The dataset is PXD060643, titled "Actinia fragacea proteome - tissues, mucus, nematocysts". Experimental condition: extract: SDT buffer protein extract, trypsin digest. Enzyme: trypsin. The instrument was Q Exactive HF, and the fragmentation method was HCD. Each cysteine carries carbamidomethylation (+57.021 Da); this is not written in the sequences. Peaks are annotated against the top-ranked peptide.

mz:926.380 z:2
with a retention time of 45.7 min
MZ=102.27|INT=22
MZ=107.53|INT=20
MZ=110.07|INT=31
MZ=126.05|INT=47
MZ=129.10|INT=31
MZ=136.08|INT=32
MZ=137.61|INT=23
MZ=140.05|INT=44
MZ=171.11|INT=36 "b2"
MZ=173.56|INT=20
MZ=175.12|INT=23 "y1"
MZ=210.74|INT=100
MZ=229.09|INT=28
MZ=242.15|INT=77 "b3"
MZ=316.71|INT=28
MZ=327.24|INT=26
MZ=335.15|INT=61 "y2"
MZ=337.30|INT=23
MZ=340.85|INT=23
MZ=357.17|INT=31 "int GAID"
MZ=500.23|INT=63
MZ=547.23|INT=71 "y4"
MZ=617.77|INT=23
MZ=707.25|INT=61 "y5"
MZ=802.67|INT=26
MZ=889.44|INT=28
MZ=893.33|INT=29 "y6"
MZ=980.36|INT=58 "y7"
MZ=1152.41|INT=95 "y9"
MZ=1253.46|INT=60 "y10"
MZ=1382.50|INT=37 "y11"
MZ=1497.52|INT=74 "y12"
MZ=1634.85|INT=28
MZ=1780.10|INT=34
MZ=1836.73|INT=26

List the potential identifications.
IGAIDETGDSWCPDCR (0.99)